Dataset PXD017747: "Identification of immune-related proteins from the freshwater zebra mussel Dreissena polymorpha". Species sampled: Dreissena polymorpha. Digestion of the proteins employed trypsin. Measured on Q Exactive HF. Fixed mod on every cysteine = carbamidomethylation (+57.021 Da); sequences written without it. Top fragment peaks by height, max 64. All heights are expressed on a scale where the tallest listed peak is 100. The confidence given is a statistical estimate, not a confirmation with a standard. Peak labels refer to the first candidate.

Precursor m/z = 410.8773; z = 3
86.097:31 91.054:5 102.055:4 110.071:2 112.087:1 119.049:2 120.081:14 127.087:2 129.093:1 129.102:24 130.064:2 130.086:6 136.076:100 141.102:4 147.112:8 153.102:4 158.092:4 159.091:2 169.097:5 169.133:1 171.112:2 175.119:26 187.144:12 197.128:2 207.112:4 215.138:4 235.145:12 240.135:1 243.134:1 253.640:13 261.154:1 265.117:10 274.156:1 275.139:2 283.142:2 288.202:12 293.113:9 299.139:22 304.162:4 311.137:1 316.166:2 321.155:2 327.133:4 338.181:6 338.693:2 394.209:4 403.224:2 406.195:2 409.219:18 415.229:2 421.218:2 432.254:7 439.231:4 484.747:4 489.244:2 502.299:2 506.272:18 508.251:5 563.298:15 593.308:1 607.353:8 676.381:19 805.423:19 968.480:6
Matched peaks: 175.119 [y1 +R] | 304.162 [y2 +E] | 432.254 [y3 +K] | 563.298 [y4 +M] | 676.381 [y5 +L] | 338.693 [y5^2+] | 805.423 [y6 +E] | 968.480 [y7 +Y] | 484.747 [y7^2+] | 158.092 [y1-NH3] | 415.229 [y3-NH3] | 394.209 [y6-H2O^2+] | 235.145 [a2] | 215.138 [int. EL-CO] | 243.134 [int. EL] | 265.117 [int. YE-CO] | 293.113 [int. YE] | 299.139 [int. YY-CO] | 327.133 [int. YY] | 406.195 [int. YEL] | 86.097 [imm L/I] | 102.055 [imm E] | 112.087 [imm R-NH3] | 136.076 [imm Y]
Peptide: VYYELMKER
Confidence in the match: almost certain, 99%
Formula: C56H87N13O16S
Monoisotopic mass: 1229.6114 Da
Precursor error: -1.1 ppm
Intensity explained: 60%
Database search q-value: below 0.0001
Source protein: 2-oxoglutarate dehydrogenase E1 component/KDG C-terminal domain-containing protein (DPMN_024576, A0A9D4LPZ9)
Order not fixed by the main ion series: V1-Y2
Probably mixed in: KYFLSSPAYR/3 at m/z 411.22, with 338.181 [y2] | 409.219 [y3] | 439.231 [b3] | 506.272 [y4] | 593.308 [y5]